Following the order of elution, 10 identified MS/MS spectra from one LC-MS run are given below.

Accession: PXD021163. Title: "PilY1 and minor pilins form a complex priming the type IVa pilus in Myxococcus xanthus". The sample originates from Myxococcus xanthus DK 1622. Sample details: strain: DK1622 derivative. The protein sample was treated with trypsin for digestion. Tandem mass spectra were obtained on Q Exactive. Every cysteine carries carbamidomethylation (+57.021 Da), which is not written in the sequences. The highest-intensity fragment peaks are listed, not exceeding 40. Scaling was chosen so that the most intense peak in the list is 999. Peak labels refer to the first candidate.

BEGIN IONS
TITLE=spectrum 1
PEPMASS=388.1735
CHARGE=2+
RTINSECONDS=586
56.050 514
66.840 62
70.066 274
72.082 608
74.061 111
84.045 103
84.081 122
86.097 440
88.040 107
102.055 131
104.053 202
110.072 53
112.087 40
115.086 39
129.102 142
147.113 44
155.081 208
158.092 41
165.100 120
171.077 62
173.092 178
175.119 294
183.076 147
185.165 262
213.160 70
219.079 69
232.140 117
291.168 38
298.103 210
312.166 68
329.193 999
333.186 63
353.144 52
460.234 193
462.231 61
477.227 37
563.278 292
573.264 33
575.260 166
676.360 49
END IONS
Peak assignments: y1+ +R (175.119), y2+ +G (232.140), y3+ +P (329.193), y4+ +M (460.234), y5+ +D (575.260), y1-NH3+ (158.092), y3-NH3+ (312.166), b2-H2O+ (183.076), b3-H2O+ (298.103), a1+ (102.055), a2+ (173.092), int. PG (155.081), P immonium (70.066), E-H2O immonium (84.045), D immonium (88.040), M immonium (104.053), R-NH3 immonium (112.087)
Call: EADMPGR, probability 99%
Precursor mass error: -0.8 ppm

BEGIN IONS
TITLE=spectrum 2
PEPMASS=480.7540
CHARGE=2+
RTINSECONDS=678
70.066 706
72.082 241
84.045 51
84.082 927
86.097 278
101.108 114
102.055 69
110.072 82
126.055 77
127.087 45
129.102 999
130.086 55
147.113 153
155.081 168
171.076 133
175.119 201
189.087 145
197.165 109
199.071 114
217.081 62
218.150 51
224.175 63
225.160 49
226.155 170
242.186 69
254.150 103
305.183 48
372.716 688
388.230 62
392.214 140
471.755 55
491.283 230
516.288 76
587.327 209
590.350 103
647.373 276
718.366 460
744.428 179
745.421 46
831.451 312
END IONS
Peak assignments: y1+ +K (147.113), y2+ +A (218.150), y3+ +S (305.183), y4+ +S (392.214), y5+ +V (491.283), y6+ +V (590.350), y7+ +G (647.373), y8+ +P (744.428), y8++ (372.716), y9+ +S (831.451), b2+ +ES (217.081), y1-H2O+ (129.102), y1-NH3+ (130.086), b2-H2O+ (199.071), a1+ (102.055), a2+ (189.087), int. PG-CO (127.087), int. PG (155.081), int. PGV (254.150), P immonium (70.066), V immonium (72.082), E-H2O immonium (84.045), K-NH3 immonium (84.082), K immonium (101.108)
Call: ESPGVVSSAK, probability 99%
Precursor mass error: +1.1 ppm
Looks chimeric with: KLMAQGGVR (2+, m/z 480.28): y1+ (175.119), b2+ (242.186), y4+ (388.230), y5+ (516.288), y6+ (587.327), y7+ (718.366)

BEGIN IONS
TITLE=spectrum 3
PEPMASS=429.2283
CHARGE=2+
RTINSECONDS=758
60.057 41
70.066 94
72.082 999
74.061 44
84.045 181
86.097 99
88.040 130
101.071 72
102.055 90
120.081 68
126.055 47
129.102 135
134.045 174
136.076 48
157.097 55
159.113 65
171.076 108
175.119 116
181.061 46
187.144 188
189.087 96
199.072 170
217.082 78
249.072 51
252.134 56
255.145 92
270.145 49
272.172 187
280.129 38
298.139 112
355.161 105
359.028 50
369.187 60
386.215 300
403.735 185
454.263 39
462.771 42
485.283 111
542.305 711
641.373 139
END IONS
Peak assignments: y1+ +R (175.119), y2+ +P (272.172), y3+ +N (386.215), y4+ +V (485.283), y5+ +G (542.305), y6+ +V (641.373), b2+ +ES (217.082), y2-NH3+ (255.145), y3-NH3+ (369.187), b2-H2O+ (199.072), b3-H2O+ (298.139), b4-H2O+ (355.161), a1+ (102.055), a2+ (189.087), int. VG-CO (129.102), int. VG (157.097), P immonium (70.066), V immonium (72.082), E-H2O immonium (84.045)
Call: ESVGVNPR, probability 99%
Precursor mass error: +2.1 ppm

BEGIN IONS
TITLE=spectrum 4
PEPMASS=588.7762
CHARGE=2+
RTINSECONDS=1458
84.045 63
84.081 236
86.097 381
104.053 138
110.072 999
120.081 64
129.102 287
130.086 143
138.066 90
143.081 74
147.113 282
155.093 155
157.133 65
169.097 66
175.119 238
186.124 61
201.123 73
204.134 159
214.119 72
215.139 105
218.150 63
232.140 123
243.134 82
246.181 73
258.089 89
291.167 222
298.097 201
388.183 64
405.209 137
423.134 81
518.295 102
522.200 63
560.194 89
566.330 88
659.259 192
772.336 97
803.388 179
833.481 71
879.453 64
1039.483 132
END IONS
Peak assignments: y1+ +K (147.113), y2+ +G (204.134), y3+ +S (291.167), y4+ +N (405.209), y5+ +I (518.295), y8+ +DFV (879.453), y9+ +C (1039.483), b2+ +HC (298.097), b4+ +DF (560.194), b5+ +V (659.259), b6+ +I (772.336), y1-H2O+ (129.102), y1-NH3+ (130.086), y2-H2O+ (186.124), y4-NH3+ (388.183), int. CDF (423.134), int. CDFV (522.200), K-NH3 immonium (84.081), L/I immonium (86.097), H immonium (110.072), F immonium (120.081)
Call: HCDFVINSGK, probability 99%
Precursor mass error: -1.3 ppm

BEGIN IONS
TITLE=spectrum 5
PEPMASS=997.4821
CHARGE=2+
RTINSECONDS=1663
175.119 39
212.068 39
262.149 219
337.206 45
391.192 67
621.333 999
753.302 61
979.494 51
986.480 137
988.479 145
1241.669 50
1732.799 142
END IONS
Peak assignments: y1+ +R (175.119), y2+ +S (262.149), y3+ +E (391.192), y8+ (986.480), y10+ +VR (1241.669), y10++ (621.333), b8+ (753.302), b16+ (1732.799), precursor-H2O++ (988.479)
Call: YAASSSADVRPQLQEESR, probability 90%
Precursor mass error: -0.2 ppm

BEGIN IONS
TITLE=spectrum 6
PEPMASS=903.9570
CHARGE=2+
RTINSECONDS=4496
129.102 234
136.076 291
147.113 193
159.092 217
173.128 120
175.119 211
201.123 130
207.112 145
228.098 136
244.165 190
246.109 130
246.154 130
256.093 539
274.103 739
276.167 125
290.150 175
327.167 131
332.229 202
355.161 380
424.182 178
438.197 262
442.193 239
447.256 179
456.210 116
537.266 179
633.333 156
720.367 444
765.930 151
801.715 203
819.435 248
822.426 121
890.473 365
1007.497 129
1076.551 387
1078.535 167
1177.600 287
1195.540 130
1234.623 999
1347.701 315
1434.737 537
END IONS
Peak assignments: y1+ +K (147.113), y3+ +GK (332.229), y4+ +D (447.256), y5+ +W (633.333), y6+ +S (720.367), y7+ +V (819.435), y8+ +A (890.473), y9+ +W (1076.551), y10+ +T (1177.600), y11+ +G (1234.623), y12+ +L (1347.701), y13+ +S (1434.737), b3+ +DGT (274.103), y1-H2O+ (129.102), b3-H2O+ (256.093), b4-H2O+ (355.161), b5-H2O+ (442.193), a3+ (246.109), int. TV-CO (173.128), int. TV (201.123), W immonium (159.092)
Call: DGTVSLGTWAVSWDGKK, probability 99%
Precursor mass error: +2.6 ppm

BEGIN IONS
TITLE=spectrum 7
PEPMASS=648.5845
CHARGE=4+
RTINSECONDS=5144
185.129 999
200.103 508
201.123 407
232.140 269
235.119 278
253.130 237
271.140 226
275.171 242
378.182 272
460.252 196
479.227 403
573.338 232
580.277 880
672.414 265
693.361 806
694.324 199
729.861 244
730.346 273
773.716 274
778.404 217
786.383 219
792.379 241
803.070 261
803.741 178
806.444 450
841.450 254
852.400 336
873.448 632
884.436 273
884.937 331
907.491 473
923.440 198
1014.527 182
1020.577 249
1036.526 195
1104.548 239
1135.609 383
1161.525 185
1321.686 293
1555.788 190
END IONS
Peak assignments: y3+ +CAK (378.182), y4+ +T (479.227), y5+ +T (580.277), y6+ +L (693.361), y7+ +L (806.444), y8+ +T (907.491), y9+ +L (1020.577), y10+ +D (1135.609), y11+ +W (1321.686), y13+ +PH (1555.788), y13++ (778.404), y19++ (1104.548), y21+++ +AQ (803.070), b2+ +LA (185.129), b8+ (852.400), b10+ +LA (1036.526), b14++ (786.383), y2-NH3+ (201.123), b16-H2O++ (884.436), b16-NH3++ (884.937), int. AQ (200.103), int. PH (235.119), int. AAQ (271.140)
Call: LAAQMAEHLAPHWDLTLLTTCAK, probability 99%
Precursor mass error: +2.0 ppm

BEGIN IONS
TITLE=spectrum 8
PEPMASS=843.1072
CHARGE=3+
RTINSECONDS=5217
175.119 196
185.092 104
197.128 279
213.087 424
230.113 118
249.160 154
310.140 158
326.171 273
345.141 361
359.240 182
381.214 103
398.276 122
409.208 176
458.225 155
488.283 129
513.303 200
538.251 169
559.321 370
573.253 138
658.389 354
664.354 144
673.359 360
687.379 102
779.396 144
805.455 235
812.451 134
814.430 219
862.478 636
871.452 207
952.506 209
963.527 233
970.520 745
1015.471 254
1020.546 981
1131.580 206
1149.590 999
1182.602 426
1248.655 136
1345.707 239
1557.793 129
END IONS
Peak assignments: y1+ +R (175.119), y3+ +AI (359.240), y4+ +E (488.283), y5+ +A (559.321), y6+ +V (658.389), y7+ +F (805.455), y8+ +G (862.478), y9+ +T (963.527), y10+ +G (1020.546), y11+ +E (1149.590), y12+ +V (1248.655), y13+ +P (1345.707), y13++ (673.359), y15+ +PD (1557.793), y15++ (779.396), b3+ +SAA (230.113), b4+ +D (345.141), b5+ +I (458.225), b6+ +D (573.253), b8+ +KL (814.430), b9+ +G (871.452), b10+ +V (970.520), b12+ +PD (1182.602), y11-H2O+ (1131.580), y13-H2O++ (664.354), b10-H2O+ (952.506), int. PD-CO (185.092), int. VP (197.128), int. PD (213.087), int. PDP (310.140), int. PVE (326.171), int. KLGV (398.276), int. VPDP (409.208), int. PDPVE (538.251)
Call: SAADIDKLGVPDPVEGTGFVAEAIR, probability 99%
Precursor mass error: +1.3 ppm

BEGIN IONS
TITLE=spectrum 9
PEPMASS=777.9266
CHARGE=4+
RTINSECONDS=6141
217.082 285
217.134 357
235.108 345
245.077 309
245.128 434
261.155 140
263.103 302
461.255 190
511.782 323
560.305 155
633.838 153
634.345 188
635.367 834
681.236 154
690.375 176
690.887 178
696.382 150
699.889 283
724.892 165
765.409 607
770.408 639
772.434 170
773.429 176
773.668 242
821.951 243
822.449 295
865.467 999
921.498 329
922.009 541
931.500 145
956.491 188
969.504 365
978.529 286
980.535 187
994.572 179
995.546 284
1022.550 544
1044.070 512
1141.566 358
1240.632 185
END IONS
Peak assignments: y12++ (635.367), y13++ +E (699.889), y14++ +M (765.409), y15++ +L (821.951), y16++ +S (865.467), y17++ +L (922.009), y18++ +F (995.546), y19++ +P (1044.070), y19+++ (696.382), b9+ (921.498), b9++ (461.255), b10+ +T (1022.550), b10++ (511.782), b11++ +P (560.305), b12++ +F (633.838), y13-H2O++ (690.887), b14-H2O++ (724.892), precursor-H2O++++ (773.429), precursor-NH3++++ (773.668), int. ES (217.082), int. PF-CO (217.134), int. PF (245.128), b12++ isotope (634.345), y15++ isotope (822.449)
Call: GLFGVRPGHTPFLSLMEPGALTLIESGRR, probability 90%
Precursor mass error: +2.3 ppm

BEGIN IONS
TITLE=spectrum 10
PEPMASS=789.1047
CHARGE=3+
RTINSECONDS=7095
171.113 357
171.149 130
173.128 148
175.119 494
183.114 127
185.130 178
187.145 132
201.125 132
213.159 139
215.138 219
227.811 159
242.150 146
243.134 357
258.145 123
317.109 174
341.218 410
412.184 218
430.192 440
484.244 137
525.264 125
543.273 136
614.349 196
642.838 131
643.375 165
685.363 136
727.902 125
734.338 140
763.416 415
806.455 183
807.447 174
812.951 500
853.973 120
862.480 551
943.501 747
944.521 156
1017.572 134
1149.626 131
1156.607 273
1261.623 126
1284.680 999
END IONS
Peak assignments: y1+ +R (175.119), y7+ (806.455), y8+ +H (943.501), y10+ +NV (1156.607), y12+ +GA (1284.680), y12++ (642.838), y14++ +AV (727.902), y15++ +A (763.416), y16++ +V (812.951), y17++ +V (862.480), b2+ +LG (171.113), b3+ +S (258.145), b5+ +GD (430.192), b6+ +L (543.273), y17-NH3++ (853.973), y20-NH3++ (1017.572), b5-H2O+ (412.184), b6-H2O+ (525.264), int. LV (213.159), int. QL (242.150), int. GSGD (317.109), int. QLV (341.218)
Call: LGSGDLVVVAAVGANVHYGAQLVR, probability 99%
Precursor mass error: +0.4 ppm